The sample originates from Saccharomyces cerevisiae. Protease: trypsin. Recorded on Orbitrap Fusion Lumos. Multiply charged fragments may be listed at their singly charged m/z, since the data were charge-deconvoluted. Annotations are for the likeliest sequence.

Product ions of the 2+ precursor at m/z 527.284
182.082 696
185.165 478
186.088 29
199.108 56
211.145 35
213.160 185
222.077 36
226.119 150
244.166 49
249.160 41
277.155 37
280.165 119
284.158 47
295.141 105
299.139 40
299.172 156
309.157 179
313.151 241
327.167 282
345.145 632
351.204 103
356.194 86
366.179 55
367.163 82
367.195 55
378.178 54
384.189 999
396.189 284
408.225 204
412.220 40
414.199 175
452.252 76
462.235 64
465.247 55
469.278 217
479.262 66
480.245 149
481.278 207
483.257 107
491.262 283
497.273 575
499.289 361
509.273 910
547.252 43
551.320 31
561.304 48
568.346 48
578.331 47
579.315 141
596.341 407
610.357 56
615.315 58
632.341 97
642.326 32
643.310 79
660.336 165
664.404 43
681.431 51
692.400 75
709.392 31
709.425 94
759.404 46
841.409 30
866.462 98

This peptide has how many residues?
A total of 9 residues.

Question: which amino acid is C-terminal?
Tyrosine, i.e. Y.

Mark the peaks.
182.082 (y1); 345.145 (y2); 643.310 (y5); 841.409 (y7); 213.160 (b2); 596.341 (b6); 709.425 (b7); 578.331 (b6-H2O); 579.315 (b6-NH3); 692.400 (b7-NH3); 185.165 (a2); 568.346 (a6); 681.431 (a7); 295.141 (internal PTN-H2O); 299.172 (internal NAI); 313.151 (internal PTN); 384.189 (internal PTNA); 462.235 (internal NAIY); 497.273 (internal PTNAI); 660.336 (internal PTNAIY)

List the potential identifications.
1. VLPTNAIYY | 98%

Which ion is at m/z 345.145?
At m/z 345.145 the ion is y2, which denotes the last 2 residues (YY), charge 1+.